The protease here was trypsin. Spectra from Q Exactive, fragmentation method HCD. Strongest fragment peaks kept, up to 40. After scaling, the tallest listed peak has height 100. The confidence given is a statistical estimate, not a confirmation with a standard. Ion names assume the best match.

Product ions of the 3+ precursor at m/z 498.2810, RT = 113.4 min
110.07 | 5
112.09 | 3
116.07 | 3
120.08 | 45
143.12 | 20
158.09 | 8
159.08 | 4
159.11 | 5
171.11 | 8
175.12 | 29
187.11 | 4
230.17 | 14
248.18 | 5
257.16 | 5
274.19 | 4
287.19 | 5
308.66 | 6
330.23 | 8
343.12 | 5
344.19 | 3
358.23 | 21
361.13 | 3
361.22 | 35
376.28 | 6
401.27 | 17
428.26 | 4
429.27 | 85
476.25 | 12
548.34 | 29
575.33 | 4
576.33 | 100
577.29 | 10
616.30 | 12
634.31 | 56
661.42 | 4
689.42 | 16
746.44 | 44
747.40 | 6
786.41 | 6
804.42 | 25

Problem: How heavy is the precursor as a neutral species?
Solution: Computed: 1491.821 Da. Method: (m/z − 1.00728) × 3.

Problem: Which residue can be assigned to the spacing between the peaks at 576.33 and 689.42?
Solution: Here the gap is 113.09, a match for leucine or isoleucine (L/I) with its residue mass of 113.08.

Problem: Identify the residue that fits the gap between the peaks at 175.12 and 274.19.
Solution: The step is 99.07; valine (V) has residue mass 99.07 and matches it.

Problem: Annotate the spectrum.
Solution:
| m/z | ion |
|---|---|
| 175.12 | y1 +R |
| 274.19 | y2 +V |
| 361.22 | y3 +S |
| 476.25 | y4 +D |
| 577.29 | y5 +T |
| 634.31 | y6 +G |
| 747.40 | y7 +L |
| 804.42 | y8 +G |
| 287.19 | b1 +[TMT6plex]-G |
| 358.23 | b2 +A |
| 429.27 | b3 +A |
| 576.33 | b4 +F |
| 689.42 | b5 +L |
| 746.44 | b6 +G |
| 158.09 | y1-NH3 |
| 257.16 | y2-NH3 |
| 344.19 | y3-NH3 |
| 616.30 | y6-H2O |
| 308.66 | y6-H2O++ |
| 786.41 | y8-H2O |
| 330.23 | a2 |
| 401.27 | a3 |
| 548.34 | a4 |
| 661.42 | a5 |
| 143.12 | int LG-CO |
| 159.08 | int GT |
| 159.11 | int SV-CO |
| 171.11 | int LG |
| 187.11 | int SV |
| 361.13 | int GTDS |
| 112.09 | immonium R-NH3 |
| 120.08 | immonium F |
| 230.17 | whole tag |

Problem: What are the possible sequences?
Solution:
1. [TMT6plex]-GAAFLGLGTDSVR - firm, 99%

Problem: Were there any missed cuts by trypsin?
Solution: None.

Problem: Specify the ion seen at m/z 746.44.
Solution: That's b6 at m/z 746.44, in other words the first 6 residues (GAAFLG), charge 1+.